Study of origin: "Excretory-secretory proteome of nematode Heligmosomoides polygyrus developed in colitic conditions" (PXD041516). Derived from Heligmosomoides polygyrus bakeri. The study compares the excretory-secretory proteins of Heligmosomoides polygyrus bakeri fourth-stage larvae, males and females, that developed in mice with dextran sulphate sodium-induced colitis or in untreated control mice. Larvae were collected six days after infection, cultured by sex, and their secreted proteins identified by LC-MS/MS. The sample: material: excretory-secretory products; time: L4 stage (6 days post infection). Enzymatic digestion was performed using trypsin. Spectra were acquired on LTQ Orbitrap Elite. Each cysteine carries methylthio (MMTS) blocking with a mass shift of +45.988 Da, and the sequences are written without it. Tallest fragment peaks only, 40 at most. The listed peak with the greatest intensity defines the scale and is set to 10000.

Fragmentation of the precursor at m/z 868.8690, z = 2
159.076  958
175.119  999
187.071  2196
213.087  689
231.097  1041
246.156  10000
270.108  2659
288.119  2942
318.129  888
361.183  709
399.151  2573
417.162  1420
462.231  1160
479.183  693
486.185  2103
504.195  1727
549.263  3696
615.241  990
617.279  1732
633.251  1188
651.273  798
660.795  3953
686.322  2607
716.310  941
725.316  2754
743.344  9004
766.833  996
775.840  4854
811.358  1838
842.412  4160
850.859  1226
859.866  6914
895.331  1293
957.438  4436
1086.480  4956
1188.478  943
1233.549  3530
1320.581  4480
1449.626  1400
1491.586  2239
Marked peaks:
246.156  y2
743.344  y7
859.866  precursor-H2O^2
1086.480  y10
775.840  y14^2
1320.581  y12
957.438  y9
842.412  y8
660.795  y12^2
549.263  y5
1233.549  y11
288.119  b3
725.316  y13^2
270.108  b3-H2O
686.322  y6
399.151  b4-H2O
1491.586  b14
187.071  b2
486.185  b5-H2O
811.358  y15^2
617.279  y11^2
504.195  b5
417.162  b4
1449.626  y13
895.331  b8
633.251  b6-H2O
462.231  y4
231.097  int TE
175.119  y1
766.833  y14-H2O^2
159.076  a2
1188.478  b11
716.310  y13-H2O^2
318.129  int TES
361.183  y3
213.087  int TE-H2O
Hits: {"DATESFEDVGHSTDAR": "99%"}
Precursor error: -2.9 ppm | Matched intensity: 96% | Bond coverage: 15 of 15 | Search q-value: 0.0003 | From protein: Cytochrome b5 (HPBE_LOCUS849, A0A183F3V6) | Residues: 61-76 | Species: Heligmosomoides polygyrus